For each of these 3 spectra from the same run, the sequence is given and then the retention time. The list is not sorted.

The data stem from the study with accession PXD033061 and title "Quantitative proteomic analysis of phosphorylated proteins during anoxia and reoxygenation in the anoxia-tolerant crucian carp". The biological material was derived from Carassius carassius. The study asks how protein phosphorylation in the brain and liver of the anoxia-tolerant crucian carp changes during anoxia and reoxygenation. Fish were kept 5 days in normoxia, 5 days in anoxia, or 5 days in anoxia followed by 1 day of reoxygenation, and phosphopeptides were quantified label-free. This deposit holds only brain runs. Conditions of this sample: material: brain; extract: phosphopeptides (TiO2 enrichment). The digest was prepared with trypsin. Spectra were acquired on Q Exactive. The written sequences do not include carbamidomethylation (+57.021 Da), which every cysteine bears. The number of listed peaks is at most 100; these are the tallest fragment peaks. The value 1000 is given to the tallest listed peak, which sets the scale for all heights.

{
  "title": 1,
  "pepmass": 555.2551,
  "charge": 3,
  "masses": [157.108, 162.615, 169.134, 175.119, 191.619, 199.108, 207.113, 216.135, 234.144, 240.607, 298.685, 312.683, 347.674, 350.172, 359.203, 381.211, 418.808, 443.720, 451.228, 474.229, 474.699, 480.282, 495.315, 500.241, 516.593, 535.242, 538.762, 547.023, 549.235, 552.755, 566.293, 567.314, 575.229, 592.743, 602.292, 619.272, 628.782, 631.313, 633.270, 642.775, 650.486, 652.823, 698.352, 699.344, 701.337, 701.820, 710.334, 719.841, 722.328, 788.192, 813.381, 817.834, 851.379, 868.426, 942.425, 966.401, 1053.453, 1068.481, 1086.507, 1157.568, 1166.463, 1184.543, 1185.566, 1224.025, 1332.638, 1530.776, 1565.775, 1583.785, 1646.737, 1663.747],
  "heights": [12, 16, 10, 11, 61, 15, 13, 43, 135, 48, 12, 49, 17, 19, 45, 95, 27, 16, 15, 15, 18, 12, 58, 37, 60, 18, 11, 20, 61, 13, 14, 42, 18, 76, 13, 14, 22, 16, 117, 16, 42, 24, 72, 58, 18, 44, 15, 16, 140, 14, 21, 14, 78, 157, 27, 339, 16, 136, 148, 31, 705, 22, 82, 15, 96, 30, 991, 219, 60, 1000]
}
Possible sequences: {"RRS(ph)LEEDMSVFSK": 0.99}
Fragment annotation: b2++ (157.11) | b3-H3PO4++ (191.62) | y2-H2O (216.14) | y2 (234.14) | b3++ (240.61) | b5-H3PO4++ (312.68) | y3 (381.21) | b7-H2O++ (474.70) | y4 (480.28) | b4-H3PO4 (495.32) | b8-H3PO4++ (500.24) | y5 (567.31) | b9++ (592.74) | b10-H2O++ (633.27) | y6 (698.35) | b12-H3PO4++ (710.33) | b5 (722.33) | y7 (813.38) | b6 (851.38) | b7-H3PO4 (868.43) | y8 (942.43) | b7 (966.40) | y9-H2O (1053.45) | b9-H3PO4 (1086.51) | b9-H2O (1166.46) | y10 (1184.54) | b10-H3PO4 (1185.57) | b11-H3PO4 (1332.64) | parent (1663.75)
RT (min): 58.4

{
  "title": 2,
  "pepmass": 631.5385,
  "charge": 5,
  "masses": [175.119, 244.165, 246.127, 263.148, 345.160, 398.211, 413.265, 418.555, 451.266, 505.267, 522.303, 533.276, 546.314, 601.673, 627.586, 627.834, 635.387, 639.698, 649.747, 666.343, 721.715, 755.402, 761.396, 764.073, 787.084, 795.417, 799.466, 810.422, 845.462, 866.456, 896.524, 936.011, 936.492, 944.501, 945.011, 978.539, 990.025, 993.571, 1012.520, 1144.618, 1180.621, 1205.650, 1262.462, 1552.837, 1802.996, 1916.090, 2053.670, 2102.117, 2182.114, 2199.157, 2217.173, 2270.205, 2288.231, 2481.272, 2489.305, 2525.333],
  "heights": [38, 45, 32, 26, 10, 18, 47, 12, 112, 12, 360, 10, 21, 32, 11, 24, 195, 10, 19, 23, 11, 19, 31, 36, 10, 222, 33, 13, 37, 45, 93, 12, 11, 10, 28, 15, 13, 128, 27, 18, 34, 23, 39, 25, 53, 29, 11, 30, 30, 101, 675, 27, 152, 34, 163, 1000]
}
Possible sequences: {"NSKPVHTTILNPHIHLIGEDAACIAYIR": 0.98}
Fragment annotation: y1 (175.12) | ACI internal (345.16) | y6++ (398.21) | y3 (451.27) | y4-NH3 (505.27) | y4 (522.30) | b10++ (546.31) | b16+++ (601.67) | y5 (635.39) | b22+++ (787.08) | y6 (795.42) | b15++ (845.46) | y7 (866.46) | b9 (978.54) | b21++ (1144.62) | b11 (1205.65) | b14 (1552.84) | b16 (1803.00) | b17 (1916.09) | b19 (2102.12) | b20-H2O (2199.16) | b20 (2217.17) | b21-H2O (2270.21) | b21 (2288.23)
RT (min): 89.0

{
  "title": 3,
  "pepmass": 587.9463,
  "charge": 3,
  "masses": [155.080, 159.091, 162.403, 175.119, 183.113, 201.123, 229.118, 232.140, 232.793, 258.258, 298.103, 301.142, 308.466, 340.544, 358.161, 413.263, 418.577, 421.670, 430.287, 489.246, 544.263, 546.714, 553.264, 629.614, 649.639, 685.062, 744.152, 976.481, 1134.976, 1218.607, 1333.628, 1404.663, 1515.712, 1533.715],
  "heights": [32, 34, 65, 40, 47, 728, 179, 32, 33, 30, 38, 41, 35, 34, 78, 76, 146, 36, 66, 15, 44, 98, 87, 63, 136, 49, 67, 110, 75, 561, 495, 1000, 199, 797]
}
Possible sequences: {"DLEADIEADTSGDVRR": 0.99}
Fragment annotation: y1 (175.12) | a2 (201.12) | b2 (229.12) | b3 (358.16) | y3-NH3 (413.26) | y3 (430.29) | y10-H2O++ (544.26) | y10++ (553.26) | y9 (976.48) | y11 (1218.61) | y12 (1333.63) | y13 (1404.66) | y14-H2O (1515.71) | y14 (1533.72)
RT (min): 83.0